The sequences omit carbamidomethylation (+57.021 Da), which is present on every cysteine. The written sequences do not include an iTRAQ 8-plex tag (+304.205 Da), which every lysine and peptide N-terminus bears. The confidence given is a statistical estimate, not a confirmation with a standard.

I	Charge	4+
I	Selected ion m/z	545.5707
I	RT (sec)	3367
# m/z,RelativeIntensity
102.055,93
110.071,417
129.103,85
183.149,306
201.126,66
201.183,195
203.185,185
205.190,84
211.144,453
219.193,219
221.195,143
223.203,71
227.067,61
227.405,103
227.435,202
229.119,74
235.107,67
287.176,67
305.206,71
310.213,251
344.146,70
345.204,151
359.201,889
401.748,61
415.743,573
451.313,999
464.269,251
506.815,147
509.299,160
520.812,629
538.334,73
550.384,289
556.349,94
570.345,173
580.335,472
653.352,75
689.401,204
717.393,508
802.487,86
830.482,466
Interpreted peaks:
m/z 451.313: y1
m/z 550.384: y2
m/z 509.299: b2
m/z 580.335: b3
m/z 717.393: b4
m/z 359.201: b4++
m/z 830.482: b5
m/z 415.743: b5++
m/z 464.269: b6++
m/z 520.812: b7++
m/z 570.345: b8++
m/z 689.401: a4
m/z 802.487: a5
m/z 183.149: int(LP-CO)
m/z 211.144: int(LP)
m/z 229.119: int(VE)
m/z 310.213: int(PLV)
m/z 344.146: int(VED)
m/z 102.055: immonium E
m/z 110.071: immonium H
Peptide call: GFAHLPLVVEDFVK
Conf.: confident
PTMs: only the fixed ones
Cleavages seen: 9 of 13
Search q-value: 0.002
Protein: Glutamine amidotransferase-like class 1 domain-containing protein 1 (GATD1, A0A452EPA3)
Neutral mass: 2178.254 Da
Cleavage: one end was not made by the enzyme
Order not fixed by the main ion series: G1-F2, V9-F12

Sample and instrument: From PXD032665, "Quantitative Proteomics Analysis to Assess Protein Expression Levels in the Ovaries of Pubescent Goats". Species sampled: Capra hircus. Experimental condition: strain: Anhui white goat; material: ovary; itraq mix: prepubertal and pubertal ovaries. Cleavage enzyme: trypsin. Which instrument? Q Exactive HF.